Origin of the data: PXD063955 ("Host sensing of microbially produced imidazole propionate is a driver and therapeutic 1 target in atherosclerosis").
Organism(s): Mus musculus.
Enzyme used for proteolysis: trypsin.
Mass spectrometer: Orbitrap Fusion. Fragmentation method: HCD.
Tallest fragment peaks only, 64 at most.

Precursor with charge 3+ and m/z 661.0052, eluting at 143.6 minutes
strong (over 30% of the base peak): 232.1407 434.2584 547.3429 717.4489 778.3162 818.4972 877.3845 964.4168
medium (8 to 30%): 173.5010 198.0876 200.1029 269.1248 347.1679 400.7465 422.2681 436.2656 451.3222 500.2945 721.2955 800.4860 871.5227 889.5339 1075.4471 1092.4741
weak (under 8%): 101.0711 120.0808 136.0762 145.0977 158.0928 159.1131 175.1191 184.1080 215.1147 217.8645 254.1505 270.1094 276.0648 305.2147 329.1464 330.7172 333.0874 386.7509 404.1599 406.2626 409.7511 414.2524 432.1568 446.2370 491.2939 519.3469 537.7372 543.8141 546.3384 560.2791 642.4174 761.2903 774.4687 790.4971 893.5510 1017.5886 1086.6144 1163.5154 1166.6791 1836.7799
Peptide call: [TMTpro]-EILGTAQSVGC[Carbamidomethyl]N[Deamidated]VDGR, probability 98%
Chemical formula: C75[13C]7H138N22[15N]2O30S; Mass error: +1.6 ppm; Matched intensity: 76%; Cleavages seen: 13 of 15; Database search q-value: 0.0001; Source protein: Large ribosomal subunit protein uL11 (Rpl12, P35979); Neutral mass: 1979.994 Da; Order taken from the database: L3-G4, C11-N12
Peak annotations: imm. Q 101.07, y1-NH3 158.09, y1 175.12, internal AQ 200.10, y2-NH3 215.11, y2 232.14, internal C[Carbamidomethyl]N[Deamidated] 276.06, tag ion 305.21, internal GC[Carbamidomethyl]N[Deamidated] 333.09, y3 347.17, internal SVGC[Carbamidomethyl] 404.16, a1 406.26, internal VGC[Carbamidomethyl]N[Deamidated] 432.16, b1 434.26, y4 446.24, a2 519.35, y10-H2O++ 537.74, b2 547.34, b3-H2O 642.42, b4 717.45, y6 721.30, y7-NH3 761.29, y7 778.32, a5 790.50, b5-H2O 800.49, b5 818.50, b6-H2O 871.52, y8 877.38, b6 889.53, y9 964.42, b7 1017.59, y10-NH3 1075.45, b8-H2O 1086.61, y10 1092.47, y11 1163.52